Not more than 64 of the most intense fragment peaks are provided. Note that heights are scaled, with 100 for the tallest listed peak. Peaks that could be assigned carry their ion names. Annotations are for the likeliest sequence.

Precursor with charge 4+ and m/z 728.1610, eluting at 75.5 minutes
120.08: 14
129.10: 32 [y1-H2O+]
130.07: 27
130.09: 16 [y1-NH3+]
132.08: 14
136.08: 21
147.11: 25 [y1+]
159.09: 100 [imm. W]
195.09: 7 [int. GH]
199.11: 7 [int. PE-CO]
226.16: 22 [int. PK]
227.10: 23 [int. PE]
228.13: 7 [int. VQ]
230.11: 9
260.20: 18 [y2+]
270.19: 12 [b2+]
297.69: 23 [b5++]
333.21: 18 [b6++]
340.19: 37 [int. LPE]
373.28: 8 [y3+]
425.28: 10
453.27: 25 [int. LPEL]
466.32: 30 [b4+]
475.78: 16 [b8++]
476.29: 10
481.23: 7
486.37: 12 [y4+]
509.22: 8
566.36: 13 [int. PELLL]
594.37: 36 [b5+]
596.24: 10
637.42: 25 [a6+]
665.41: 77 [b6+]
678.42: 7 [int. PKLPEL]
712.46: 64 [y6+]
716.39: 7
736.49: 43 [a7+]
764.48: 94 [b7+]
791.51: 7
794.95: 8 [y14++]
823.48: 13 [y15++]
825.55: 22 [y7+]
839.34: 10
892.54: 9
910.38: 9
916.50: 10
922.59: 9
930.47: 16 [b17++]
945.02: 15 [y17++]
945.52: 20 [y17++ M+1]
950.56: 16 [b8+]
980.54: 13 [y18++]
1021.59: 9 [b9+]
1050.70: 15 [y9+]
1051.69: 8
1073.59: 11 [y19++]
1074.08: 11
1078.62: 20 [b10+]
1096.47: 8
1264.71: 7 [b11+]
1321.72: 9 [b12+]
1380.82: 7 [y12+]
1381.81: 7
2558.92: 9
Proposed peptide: RIPVQAVWAGWGHASENPKLPELLLK
P(correct): 99%
Modified residues: none; Chemical formula: C136H213N37O34; Monoisotopic mass: 2908.6076 Da; Precursor error: +2.5 ppm; Intensity explained: 81%; Protein: Acetyl-CoA carboxylase 1 (ACACA, Q13085); Species: Homo sapiens

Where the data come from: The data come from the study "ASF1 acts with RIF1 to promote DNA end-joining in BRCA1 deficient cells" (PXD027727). The sample material stems from Homo sapiens. Recorded for this sample: strain: HEK293T; material: cells; genotype: SFB tag knock-in at endogenous RIF1 N-terminus; treatment: bait: SFB-RIF1; extract: soluble fraction, tandem affinity purification. Digested with trypsin. Spectra were recorded on Q Exactive HF using HCD fragmentation.